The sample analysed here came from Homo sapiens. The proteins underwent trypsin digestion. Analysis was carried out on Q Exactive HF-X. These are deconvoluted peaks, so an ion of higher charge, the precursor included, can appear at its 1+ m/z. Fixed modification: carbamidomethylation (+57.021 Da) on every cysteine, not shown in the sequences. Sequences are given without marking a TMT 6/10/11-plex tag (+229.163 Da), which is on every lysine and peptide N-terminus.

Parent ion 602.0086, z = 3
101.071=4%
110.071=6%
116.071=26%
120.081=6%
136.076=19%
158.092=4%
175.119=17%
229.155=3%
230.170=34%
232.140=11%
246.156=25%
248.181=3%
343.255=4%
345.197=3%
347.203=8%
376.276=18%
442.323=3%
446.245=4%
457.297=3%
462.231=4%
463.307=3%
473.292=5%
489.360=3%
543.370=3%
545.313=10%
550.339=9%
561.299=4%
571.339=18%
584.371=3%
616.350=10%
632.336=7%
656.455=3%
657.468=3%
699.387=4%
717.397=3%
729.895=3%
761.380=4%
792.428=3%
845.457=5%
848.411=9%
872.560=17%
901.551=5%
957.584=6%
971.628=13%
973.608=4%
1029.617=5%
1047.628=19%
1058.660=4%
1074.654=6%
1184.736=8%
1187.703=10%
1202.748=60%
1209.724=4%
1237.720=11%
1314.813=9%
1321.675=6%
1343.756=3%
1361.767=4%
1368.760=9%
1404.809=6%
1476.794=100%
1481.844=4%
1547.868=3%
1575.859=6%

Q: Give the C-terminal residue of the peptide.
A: P (proline).

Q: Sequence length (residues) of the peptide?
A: 13 residues long.

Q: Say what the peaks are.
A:
mz,ion
116.071,y1
229.155,y2
230.170,tag ion
345.197,b1
729.895,b10-H2O^2
872.560,b4
971.628,b5
1058.660,b6
1187.703,b7
1343.756,b9-H2O
1361.767,b9
1476.794,b10
1547.868,a11
1575.859,b11

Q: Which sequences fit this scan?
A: DGKLVSESSDVLP (prob. 99%)

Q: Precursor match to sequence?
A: The m/z should be 602.0083 in theory, so the error is +0.5 ppm.

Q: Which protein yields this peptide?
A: Keratin, type II cytoskeletal 8 (KRT8, P05787), residues 470 to 482.

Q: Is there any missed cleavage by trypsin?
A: The missed-cleavage count is 1, with no cut after K3.